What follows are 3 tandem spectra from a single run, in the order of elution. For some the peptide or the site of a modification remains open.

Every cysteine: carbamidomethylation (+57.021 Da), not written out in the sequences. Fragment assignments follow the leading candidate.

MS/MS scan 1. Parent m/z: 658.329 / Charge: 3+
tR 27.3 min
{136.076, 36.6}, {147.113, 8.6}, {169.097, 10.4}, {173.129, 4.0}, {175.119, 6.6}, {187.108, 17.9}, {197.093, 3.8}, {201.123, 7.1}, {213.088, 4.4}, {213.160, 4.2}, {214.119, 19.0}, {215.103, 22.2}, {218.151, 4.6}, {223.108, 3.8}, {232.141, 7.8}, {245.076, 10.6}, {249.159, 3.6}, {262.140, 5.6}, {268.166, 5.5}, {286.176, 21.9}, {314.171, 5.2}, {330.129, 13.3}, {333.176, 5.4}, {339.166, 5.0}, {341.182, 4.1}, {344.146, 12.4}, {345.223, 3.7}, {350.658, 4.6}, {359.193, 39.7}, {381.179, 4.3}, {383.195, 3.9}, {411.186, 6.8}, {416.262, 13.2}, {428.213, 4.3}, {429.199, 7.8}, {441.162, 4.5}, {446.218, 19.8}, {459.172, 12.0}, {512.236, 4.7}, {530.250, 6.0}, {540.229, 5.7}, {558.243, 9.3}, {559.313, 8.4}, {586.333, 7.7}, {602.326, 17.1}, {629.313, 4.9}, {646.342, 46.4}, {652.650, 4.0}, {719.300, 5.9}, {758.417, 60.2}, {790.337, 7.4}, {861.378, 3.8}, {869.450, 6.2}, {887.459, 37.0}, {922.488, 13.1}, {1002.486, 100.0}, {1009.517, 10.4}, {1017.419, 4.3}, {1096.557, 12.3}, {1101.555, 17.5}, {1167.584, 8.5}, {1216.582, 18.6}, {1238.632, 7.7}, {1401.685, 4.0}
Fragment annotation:
| m/z | ion |
|---|---|
| 147.11 | y1 +K |
| 262.14 | y2 +D |
| 359.19 | y3 +P |
| 446.22 | y4 +S |
| 559.31 | y5 +L |
| 646.34 | y6 +S |
| 922.49 | y8 +YL |
| 1009.52 | y9 +S |
| 1096.56 | y10 +S |
| 1167.58 | y11 +A |
| 1238.63 | y12 +A |
| 1401.69 | y13 +Y |
| 341.18 | y3-18 |
| 428.21 | y4-18 |
| 429.20 | y4-17 |
| 215.10 | y4-17(2+) |
| 629.31 | y6-17 |
| 652.65 | parent-17(3+) |
| 136.08 | immonium Y |
Shortlist: {"QSNNKYAASSYLSLSPDK": "firm"}
Mods: none

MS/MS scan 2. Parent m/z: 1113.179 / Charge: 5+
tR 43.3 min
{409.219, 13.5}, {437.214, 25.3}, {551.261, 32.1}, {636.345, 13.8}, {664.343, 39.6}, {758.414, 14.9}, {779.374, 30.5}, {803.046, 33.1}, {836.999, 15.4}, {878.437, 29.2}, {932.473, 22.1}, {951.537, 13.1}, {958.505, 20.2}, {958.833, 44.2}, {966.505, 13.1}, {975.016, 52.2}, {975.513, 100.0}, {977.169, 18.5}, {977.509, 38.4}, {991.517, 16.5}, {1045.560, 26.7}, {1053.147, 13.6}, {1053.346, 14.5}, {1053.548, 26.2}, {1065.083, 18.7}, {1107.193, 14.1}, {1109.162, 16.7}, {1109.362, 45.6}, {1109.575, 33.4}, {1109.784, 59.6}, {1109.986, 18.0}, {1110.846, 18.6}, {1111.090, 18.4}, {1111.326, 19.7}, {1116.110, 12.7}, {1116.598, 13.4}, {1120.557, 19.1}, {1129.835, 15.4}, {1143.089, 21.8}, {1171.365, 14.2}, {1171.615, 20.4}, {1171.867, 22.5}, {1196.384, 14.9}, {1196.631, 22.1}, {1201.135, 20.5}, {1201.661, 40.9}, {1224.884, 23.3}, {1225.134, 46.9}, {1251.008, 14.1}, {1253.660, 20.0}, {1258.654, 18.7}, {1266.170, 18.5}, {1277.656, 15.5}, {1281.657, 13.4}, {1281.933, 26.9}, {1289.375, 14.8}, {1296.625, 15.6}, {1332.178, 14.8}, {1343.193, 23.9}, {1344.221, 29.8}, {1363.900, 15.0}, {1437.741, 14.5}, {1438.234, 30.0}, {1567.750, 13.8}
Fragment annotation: -
Shortlist: none found

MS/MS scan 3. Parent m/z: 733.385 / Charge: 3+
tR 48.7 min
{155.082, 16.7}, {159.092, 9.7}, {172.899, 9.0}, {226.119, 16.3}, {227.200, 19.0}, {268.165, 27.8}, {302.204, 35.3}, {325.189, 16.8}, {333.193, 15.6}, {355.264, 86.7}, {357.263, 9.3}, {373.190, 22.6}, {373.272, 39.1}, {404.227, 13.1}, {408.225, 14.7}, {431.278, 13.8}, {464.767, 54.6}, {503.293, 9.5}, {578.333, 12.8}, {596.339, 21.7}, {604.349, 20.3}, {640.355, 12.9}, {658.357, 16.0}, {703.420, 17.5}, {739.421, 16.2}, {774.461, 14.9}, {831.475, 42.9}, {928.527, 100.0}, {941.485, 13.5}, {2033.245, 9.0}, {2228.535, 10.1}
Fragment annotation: -
Shortlist: unassigned

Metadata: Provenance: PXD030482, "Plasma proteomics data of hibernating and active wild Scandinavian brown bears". Taxonomy: Ursus arctos arctos. Recorded for this sample: material: blood plasma (EDTA); extract: 50K MWCO filter permeate. Protease used: trypsin. Spectra were recorded on Q Exactive HF using HCD fragmentation.